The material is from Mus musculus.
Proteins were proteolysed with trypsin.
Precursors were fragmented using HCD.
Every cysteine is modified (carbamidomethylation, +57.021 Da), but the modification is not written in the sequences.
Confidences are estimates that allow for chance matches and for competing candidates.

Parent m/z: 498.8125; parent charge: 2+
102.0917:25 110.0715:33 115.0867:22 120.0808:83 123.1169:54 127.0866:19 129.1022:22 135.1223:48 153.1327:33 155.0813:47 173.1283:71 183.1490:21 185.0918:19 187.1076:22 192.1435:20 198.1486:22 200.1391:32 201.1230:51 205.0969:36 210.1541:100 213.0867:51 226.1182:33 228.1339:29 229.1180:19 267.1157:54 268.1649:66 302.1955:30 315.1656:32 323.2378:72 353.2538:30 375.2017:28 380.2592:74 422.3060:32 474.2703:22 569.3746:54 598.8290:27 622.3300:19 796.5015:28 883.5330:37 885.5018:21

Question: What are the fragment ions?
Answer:
ion	m/z
y1	153.1327
y2	210.1541
y3	323.2378
y4	422.3060
y5	569.3746
y7	796.5015
y8	883.5330
b2	201.1230
b3	315.1656
y1-H2O	135.1223
y2-H2O	192.1435
a2	173.1283
internal NIF	375.2017
internal NIFV	474.2703
immonium F	120.0808

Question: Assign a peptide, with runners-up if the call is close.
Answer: LSNIFVIGK[Label:13C(6)]
Est. probability: 99%
Not ruled out: none found

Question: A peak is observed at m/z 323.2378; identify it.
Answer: At m/z 323.2378 the ion is y3, which denotes the last 3 residues (IGK), charge 1+.